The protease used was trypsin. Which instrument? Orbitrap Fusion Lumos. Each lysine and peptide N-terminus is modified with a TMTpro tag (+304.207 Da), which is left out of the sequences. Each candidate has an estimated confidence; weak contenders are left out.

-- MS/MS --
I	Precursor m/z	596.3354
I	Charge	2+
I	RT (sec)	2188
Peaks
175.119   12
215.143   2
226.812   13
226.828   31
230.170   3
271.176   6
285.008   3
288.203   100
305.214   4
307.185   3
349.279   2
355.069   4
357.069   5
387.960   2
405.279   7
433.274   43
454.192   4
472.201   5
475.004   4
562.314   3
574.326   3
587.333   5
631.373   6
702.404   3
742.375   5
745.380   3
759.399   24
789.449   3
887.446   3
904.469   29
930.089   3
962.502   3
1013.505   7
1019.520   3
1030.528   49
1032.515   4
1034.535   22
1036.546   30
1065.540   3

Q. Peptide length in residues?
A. A total of 8 residues.

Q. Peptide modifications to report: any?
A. No, none.

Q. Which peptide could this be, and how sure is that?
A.
- QPTASDLR (prob. 0.99)

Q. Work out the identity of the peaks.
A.
- y1, 175.119
- y2-NH3, 271.176
- y2, 288.203
- intact tag, 305.214
- a1, 405.279
- b1, 433.274
- int. PTASD, 472.201
- precursor-H2O++, 587.333
- b3, 631.373
- b4, 702.404
- y7-NH3, 742.375
- y7, 759.399
- b5, 789.449
- b6-NH3, 887.446
- b6, 904.469